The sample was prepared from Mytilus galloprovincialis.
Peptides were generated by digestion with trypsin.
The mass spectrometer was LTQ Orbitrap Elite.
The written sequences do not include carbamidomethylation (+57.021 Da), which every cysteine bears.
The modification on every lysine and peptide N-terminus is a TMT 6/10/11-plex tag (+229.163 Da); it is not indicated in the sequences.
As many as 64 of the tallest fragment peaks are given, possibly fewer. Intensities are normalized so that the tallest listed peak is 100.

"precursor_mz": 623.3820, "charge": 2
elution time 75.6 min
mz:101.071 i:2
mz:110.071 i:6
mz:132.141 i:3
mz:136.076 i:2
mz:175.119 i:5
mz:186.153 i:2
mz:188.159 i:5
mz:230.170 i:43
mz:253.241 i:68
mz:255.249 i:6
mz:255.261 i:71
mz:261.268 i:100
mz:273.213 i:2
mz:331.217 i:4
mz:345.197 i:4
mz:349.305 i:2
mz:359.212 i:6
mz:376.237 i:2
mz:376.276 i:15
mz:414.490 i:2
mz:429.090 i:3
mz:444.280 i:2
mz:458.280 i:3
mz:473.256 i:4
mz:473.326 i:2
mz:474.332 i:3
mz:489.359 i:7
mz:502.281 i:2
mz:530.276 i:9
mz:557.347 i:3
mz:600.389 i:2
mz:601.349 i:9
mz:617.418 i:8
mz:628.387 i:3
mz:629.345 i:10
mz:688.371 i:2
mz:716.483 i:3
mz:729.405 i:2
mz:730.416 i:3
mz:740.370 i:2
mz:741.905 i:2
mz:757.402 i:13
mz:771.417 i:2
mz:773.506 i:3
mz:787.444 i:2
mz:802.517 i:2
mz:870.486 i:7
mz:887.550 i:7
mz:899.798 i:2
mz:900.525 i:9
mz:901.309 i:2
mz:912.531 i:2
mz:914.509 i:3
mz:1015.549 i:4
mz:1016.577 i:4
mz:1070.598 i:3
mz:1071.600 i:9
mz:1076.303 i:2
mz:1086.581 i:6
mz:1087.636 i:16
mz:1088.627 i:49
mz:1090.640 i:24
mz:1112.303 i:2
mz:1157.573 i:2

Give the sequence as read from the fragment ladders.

Precursor: m/z 623.3820; charge: 2+; neutral mass: 1244.749 Da.

The y series is read from the C-terminus and starts from water plus a proton (19.018):
y1 376.276: +357.258 = K(+229.16)
y2 489.359: +113.083 = L/I
y3 617.418: +128.059 = Q
y4 716.483: +99.065 = V
y5 773.506: +57.023 = G
y6 887.550: +114.044 = N
MH+ minus the last y ion: 358.21 = E with the terminal +229.16

b-ion series, N-terminus onward, starting at 1.007 (a proton):
b1 359.212: +358.205 = E with the terminal +229.16
b2 473.256: +114.044 = N
b3 530.276: +57.020 = G
b4 629.345: +99.069 = V
b5 757.402: +128.057 = Q
b6 870.486: +113.084 = L/I
Taking water and the last b ion from MH+ leaves 357.26 = K(+229.16)

For the matched peptide, ENGVQLK, the calculated mass is 1244.749 Da. Telling L from I takes more than these masses.

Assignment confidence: 0.99
Peak annotations: {"230.170": "cleaved tag", "376.276": "y1", "757.402": "b5", "629.345": "b4", "530.276": "b3", "601.349": "a4", "617.418": "y3", "870.486": "b6", "887.550": "y6", "489.359": "y2", "359.212": "b1", "473.256": "b2", "331.217": "a1", "773.506": "y5", "716.483": "y4", "740.370": "b5-NH3", "444.280": "y6^2+", "502.281": "a3", "101.071": "immonium Q", "729.405": "a5", "600.389": "y3-NH3"}